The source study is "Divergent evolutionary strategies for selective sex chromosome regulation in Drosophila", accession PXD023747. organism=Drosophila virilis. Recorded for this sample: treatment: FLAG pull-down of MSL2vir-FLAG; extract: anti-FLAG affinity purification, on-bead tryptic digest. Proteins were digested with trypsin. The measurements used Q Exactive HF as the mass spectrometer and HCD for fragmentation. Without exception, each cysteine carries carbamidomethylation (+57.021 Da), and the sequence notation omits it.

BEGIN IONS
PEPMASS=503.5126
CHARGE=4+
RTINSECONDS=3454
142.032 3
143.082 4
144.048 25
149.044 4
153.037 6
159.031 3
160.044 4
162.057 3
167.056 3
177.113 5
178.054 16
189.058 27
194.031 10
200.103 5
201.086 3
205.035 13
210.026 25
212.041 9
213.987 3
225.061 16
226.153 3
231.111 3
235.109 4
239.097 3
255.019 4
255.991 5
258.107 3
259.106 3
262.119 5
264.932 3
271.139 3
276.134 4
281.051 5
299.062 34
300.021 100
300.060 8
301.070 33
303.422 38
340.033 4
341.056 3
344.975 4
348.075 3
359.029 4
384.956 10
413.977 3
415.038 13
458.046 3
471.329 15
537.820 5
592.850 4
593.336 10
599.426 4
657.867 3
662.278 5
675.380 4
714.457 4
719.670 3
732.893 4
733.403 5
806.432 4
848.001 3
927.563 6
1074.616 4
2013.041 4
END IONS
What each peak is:
* 471.329 = y4
* 599.426 = y5 +K
* 714.457 = y6 +D
* 927.563 = y8 +NV
* 537.820 = y9^2+ +F
* 675.380 = y11^2+ +FQ
* 732.893 = y12^2+ +D
* 806.432 = y13^2+ +F
* 143.082 = b2 +AA
* 200.103 = b3 +G
* 271.139 = b4 +A
* 662.278 = b7 +EFD
* 592.850 = y10-18^2+
* 593.336 = y10-17^2+
Top hit: AAGAEFDFQFNVDKPKVK
Est. probability: 90%
PTMs: none; Chemical formula: C93H139N23O27; Precursor error: +0.1 ppm; Cleavages seen: 11 of 17; Protein match: ATP-dependent RNA helicase (Dvir\GJ19298, B4M1G4); Protein's organism: Drosophila virilis; Order not fixed by the main ion series: F8-Q9, N11-V12, P15-K18